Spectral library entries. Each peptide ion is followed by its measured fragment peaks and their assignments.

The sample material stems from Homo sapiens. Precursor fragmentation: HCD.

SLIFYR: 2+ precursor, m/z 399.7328
(120.082 | 4) F immonium
(128.108 | 2)
(136.077 | 4) Y immonium
(158.094 | 2) y1-NH3
(173.130 | 98) a2
(175.120 | 14) y1
(199.075 | 3)
(199.183 | 3)
(201.125 | 25) b2
(206.094 | 2)
(233.166 | 5) int. IF-CO
(250.991 | 3)
(261.161 | 3) int. IF
(281.982 | 2)
(283.146 | 3) int. FY-CO
(295.014 | 2)
(299.674 | 2) y4 2+
(305.994 | 5)
(311.141 | 1) int. FY
(321.158 | 11) y2-NH3
(338.185 | 12) y2
(450.218 | 2)
(468.224 | 4) y3-NH3
(485.254 | 60) y3
(581.310 | 3) y4-NH3
(598.339 | 100) y4
(711.422 | 2) y5
Est. probability: 0.95

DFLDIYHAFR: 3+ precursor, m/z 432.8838
(92.569 | 13)
(98.985 | 16)
(110.072 | 7) H immonium
(120.081 | 41) F immonium
(130.065 | 5)
(136.076 | 15) Y immonium
(155.071 | 3)
(175.086 | 7)
(175.119 | 4) y1
(201.123 | 26) int. LD-CO
(208.953 | 7)
(210.951 | 4)
(217.098 | 5)
(229.118 | 12) int. LD
(235.108 | 100) a2
(263.102 | 11) b2
(265.646 | 18) y4 2+
(301.127 | 4) int. YH
(342.203 | 5) int. LDI
(345.155 | 3)
(347.176 | 18) y5 2+
(361.025 | 6)
(362.026 | 15)
(363.021 | 4)
(393.224 | 24) y3
(403.719 | 6) y6 2+
(414.075 | 11)
(415.035 | 11)
(440.820 | 7)
(461.231 | 24) y7 2+
(495.898 | 3)
(517.775 | 12) y8 2+
(530.283 | 30) y4
(582.542 | 4)
(639.734 | 3)
(693.348 | 41) y5
(806.436 | 5) y6
(921.448 | 5) y7
(923.840 | 4)
(1076.652 | 4)
Est. probability: 0.99

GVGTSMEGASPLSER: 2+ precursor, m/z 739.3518
(120.081 | 4)
(129.102 | 17) a2
(131.081 | 4) int. GT-CO
(157.097 | 12) b2
(159.075 | 6) int. GT
(175.118 | 7) y1
(213.122 | 3)
(214.118 | 8) b3
(228.097 | 8)
(233.163 | 6)
(238.064 | 2)
(269.159 | 3)
(270.143 | 8)
(285.119 | 3)
(294.111 | 5)
(297.155 | 4) b4-H2O
(315.165 | 11) b4
(366.176 | 2)
(384.187 | 10) b5-H2O
(391.192 | 10) y3
(457.238 | 6)
(497.217 | 5)
(515.227 | 10) b6-H2O
(538.756 | 2) y10 2+
(601.330 | 43) y5
(633.350 | 8)
(644.272 | 10) b7-H2O
(652.298 | 2) y13-H2O 2+
(688.362 | 41) y6
(721.335 | 5)
(730.343 | 15) precursor-H2O 2+
(759.398 | 18) y7
(772.331 | 3) b9-H2O
(816.418 | 100) y8
(927.449 | 7) y9-H2O
(945.462 | 71) y9
(1076.502 | 37) y10
(1146.523 | 3)
(1163.535 | 48) y11
(1321.593 | 9) y13
Est. probability: 0.99

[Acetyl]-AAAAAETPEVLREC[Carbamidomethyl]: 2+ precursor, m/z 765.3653
(129.102 | 7)
(143.082 | 10) int. AA
(143.118 | 7)
(147.113 | 10)
(171.113 | 21)
(185.092 | 53) b2
(201.087 | 12) int. AE
(212.103 | 16)
(228.135 | 13) a3
(256.129 | 100) b3
(272.124 | 7) int. AAE
(288.119 | 7)
(327.166 | 91) b4
(331.162 | 6)
(359.156 | 13)
(398.204 | 39) b5
(454.229 | 7)
(464.191 | 14) y3
(472.240 | 9)
(527.245 | 14) b6
(543.277 | 14)
(577.276 | 10) y4
(676.350 | 11) y5
(689.379 | 8)
(817.398 | 9)
(818.429 | 12)
(875.445 | 62)
(902.438 | 89) y7
(988.531 | 44)
(989.520 | 7)
(1003.485 | 40) y8
(1012.992 | 12)
(1059.568 | 38)
(1114.515 | 11) y9-H2O
(1132.531 | 30) y9
(1172.657 | 18)
(1185.553 | 7) y10-H2O
(1203.562 | 26) y10
(1274.614 | 14) y11
(1275.595 | 10)
Est. probability: 0.99

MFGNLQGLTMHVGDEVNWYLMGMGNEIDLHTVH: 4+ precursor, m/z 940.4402
(104.053 | 51) M immonium
(110.072 | 20) H immonium
(120.081 | 26) F immonium
(130.065 | 23)
(132.081 | 8)
(136.076 | 58) Y immonium
(156.077 | 41) y1
(159.092 | 72) W immonium
(172.072 | 10) int. GN
(206.100 | 26)
(251.121 | 100) a2
(255.145 | 7) y2
(273.135 | 6) int. NW-CO
(279.116 | 29) b2
(285.156 | 8) int. GNL
(301.130 | 7) int. NW
(319.140 | 12) int. FGN
(336.138 | 11) b3
(356.193 | 13) y3
(405.159 | 7)
(450.181 | 11) b4
(464.193 | 7) int. NWY
(493.252 | 18) y4
(563.265 | 10) b5
(567.781 | 7) y10 2+
(606.337 | 14) y5
(661.812 | 11) y12 2+
(721.363 | 15) y6
(727.333 | 11) y13 2+
(783.875 | 6) y14 2+
(834.449 | 11) y7
(922.427 | 13) b17 2+
(963.493 | 6) y8
(1015.469 | 8) b18 2+
(1077.533 | 6) y9
(1134.555 | 22) y10
(1265.592 | 8) y11
(1322.617 | 26) y12
(1453.659 | 15) y13
(1566.742 | 9) y14
Est. probability: 0.99